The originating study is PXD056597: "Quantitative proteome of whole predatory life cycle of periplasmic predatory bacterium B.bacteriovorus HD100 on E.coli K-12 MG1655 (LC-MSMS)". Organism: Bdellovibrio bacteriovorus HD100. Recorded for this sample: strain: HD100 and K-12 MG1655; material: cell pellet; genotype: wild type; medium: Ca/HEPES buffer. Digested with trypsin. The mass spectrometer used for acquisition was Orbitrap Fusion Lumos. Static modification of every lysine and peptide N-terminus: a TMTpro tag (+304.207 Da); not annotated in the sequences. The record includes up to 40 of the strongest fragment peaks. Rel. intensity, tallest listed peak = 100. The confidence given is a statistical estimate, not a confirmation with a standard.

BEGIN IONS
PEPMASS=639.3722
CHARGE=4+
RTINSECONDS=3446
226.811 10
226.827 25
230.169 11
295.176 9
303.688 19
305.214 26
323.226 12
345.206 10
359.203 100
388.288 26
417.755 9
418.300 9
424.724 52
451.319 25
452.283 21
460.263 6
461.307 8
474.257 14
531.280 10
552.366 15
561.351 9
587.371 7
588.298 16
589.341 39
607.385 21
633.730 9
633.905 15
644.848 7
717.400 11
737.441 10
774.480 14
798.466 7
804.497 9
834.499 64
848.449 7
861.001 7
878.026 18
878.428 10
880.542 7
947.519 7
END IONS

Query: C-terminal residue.
Lysine, K.

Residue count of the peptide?
Residue count: 14.

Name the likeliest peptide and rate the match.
{"FHQMVNNLKPGQTK": "almost certain, 99%"}

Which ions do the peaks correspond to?
295.18 [b2^2+] | 305.21 [tag ion] | 359.20 [b3^2+] | 417.76 [y5^2+] | 424.72 [b4^2+] | 451.32 [y1] | 452.28 [b1] | 474.26 [b5^2+] | 531.28 [b6^2+] | 552.37 [y2] | 561.35 [a2] | 588.30 [b7^2+] | 589.34 [b2] | 633.91 [y6^2+] | 644.85 [b8^2+] | 717.40 [b3] | 737.44 [y4] | 774.48 [internal NNLK] | 804.50 [y9^2+] | 834.50 [y5] | 848.45 [b4] | 861.00 [b9^2+] | 947.52 [b5]

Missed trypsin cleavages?
None were missed.

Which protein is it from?
Uncharacterized protein (Bd3440, Q6MHU6), residues 216 to 229.